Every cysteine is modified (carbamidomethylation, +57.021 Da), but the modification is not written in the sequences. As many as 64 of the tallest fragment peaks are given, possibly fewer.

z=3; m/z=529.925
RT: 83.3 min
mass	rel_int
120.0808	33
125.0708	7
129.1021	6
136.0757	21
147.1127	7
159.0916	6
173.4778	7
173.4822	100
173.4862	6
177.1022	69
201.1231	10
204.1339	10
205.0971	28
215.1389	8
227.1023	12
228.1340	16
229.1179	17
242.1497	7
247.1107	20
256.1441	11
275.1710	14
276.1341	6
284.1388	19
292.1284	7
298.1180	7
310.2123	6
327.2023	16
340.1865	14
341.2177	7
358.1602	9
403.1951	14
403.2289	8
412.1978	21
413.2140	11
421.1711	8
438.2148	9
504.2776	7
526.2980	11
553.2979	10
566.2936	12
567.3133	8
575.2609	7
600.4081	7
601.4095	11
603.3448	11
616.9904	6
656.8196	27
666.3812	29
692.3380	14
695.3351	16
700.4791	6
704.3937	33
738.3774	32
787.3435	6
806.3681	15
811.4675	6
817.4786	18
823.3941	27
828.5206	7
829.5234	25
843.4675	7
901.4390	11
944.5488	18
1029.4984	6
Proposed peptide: GFAPWQYPDIHEK
Chance of being right: 99%
Other candidates: none close
Explained intensity: 31%
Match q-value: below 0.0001
Source protein: Uncharacterized protein (CHLRE_03g199759v5, A8JBN8)
Residues: 450-462
Observed mass: 1586.753 Da
Order not shown by the fragments: G1-F2, P4-W5, P8-D9, H11-E12
Explained peaks:
y_1	147.1127
y_3	413.2140
y_4	526.2980
y_6	738.3774
y_7	901.4390
y_8	1029.4984
y_10^3	438.2148
y_11^2	692.3380
b_2	205.0971
b_3	276.1341
y_1-H2O	129.1021
a_2	177.1022
internal PWQ	412.1978
internal PWQY	575.2609
internal PWQYPD	787.3435
immonium F	120.0808
immonium Y	136.0757
immonium W	159.0916
Probable co-eluting peptide: VQVPELVQEYQAGK, 3+, precursor 529.95. Ions: y_2 204.1339, b_2 228.1340, y_3 275.1710, b_3 327.2023, y_4 403.2289, b_5 553.2979, y_5 566.2936, b_6 666.3812, y_6 695.3351, y_7 823.3941

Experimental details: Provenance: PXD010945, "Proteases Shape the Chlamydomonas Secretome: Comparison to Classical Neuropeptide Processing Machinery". The sample is from Chlamydomonas reinhardtii. Experimental condition: material: soluble secretome of mating gametes; extract: SDS-PAGE gel slice, tryptic digest. Proteins were digested with trypsin. The measurements used Orbitrap Fusion as the mass spectrometer and HCD for fragmentation.